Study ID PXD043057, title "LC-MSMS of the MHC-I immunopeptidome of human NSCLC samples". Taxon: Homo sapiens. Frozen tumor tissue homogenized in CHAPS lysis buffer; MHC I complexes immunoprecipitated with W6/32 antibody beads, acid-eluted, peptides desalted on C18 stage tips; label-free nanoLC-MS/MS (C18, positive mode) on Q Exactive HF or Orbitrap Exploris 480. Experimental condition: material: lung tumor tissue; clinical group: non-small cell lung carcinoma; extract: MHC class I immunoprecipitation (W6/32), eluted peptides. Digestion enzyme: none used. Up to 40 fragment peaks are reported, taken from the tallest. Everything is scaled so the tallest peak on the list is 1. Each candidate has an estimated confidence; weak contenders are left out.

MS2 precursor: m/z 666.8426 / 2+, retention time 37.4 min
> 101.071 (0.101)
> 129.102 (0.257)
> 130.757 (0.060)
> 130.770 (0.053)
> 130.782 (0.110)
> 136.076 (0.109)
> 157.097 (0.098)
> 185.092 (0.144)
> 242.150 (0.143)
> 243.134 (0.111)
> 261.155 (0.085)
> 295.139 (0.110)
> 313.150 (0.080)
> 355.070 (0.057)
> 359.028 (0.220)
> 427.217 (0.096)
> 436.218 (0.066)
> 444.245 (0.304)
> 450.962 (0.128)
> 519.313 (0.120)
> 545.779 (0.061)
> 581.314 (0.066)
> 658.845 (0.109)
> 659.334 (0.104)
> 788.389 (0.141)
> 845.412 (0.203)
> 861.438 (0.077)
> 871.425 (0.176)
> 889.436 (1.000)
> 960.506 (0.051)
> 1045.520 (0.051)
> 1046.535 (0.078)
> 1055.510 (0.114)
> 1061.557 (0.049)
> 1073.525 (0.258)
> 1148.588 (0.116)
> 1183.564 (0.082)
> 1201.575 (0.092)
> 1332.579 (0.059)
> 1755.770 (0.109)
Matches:
* SPSTSRATTPSQL, confident, 99%
Molecular formula: C54H93N17O22; Monoisotopic mass: 1331.6681 Da; Share of listed intensity explained: 64%; Cleavages seen: 7 of 12; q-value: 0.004; Species: Homo sapiens; Observed mass: 1331.671 Da; Stretches of unproven order: S1-P2, S5-T8, P10-S11
Peak identities: 101.071: immonium Q; 157.097: a2; 185.092: b2; 242.150: y2-18; 243.134: y2-17; 295.139: int(PSQ-18); 313.150: int(PSQ); 427.217: y4-17; 436.218: b9-18^2+; 444.245: y4; 788.389: b8; 861.438: a9; 871.425: b9-18; 889.436: b9; 960.506: y9; 1045.520: a11; 1055.510: b11-18; 1061.557: y10; 1073.525: b11; 1148.588: y11; 1183.564: b12-18; 1201.575: b12